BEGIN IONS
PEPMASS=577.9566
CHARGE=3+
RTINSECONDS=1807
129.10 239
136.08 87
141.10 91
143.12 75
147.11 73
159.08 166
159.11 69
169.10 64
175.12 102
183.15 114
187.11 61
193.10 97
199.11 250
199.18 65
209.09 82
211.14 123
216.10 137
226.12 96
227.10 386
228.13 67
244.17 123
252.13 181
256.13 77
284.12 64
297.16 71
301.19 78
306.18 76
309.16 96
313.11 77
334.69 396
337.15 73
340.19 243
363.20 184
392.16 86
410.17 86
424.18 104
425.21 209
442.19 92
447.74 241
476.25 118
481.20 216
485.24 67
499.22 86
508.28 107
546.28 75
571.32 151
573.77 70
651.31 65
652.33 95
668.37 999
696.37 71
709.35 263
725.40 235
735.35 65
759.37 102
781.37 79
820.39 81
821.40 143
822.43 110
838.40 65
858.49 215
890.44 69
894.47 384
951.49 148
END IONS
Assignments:
147.11 y1
244.17 y2
571.32 y6
668.37 y7
334.69 y7^2
894.47 y9
447.74 y9^2
499.22 b5
709.35 b7
838.40 b8
129.10 y1-18
313.11 b3-18
410.17 b4-18
481.20 b5-18
820.39 b8-18
159.08 a1
216.10 a2
226.12 internal PGA
256.13 internal SPA
284.12 internal EPG
297.16 internal AQP
340.19 internal PLE
425.21 internal PGAAQ
508.28 internal PAPLE
Top hit: E(cam)GSPAPLEPEPGAAQPK [20%]; alternatively (cam)-EGSPAPLEPEPGAAQPK [15%]
The fragments leave the site open.

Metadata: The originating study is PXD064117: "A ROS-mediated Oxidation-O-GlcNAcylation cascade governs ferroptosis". The material is from Homo sapiens. Conditions of this sample: material: immunoprecipitated FOXK2 protein; extract: FOXK2 immunoprecipitation, S-Trap digest. The sample was digested using trypsin. Setup: Orbitrap Fusion Lumos, HCD.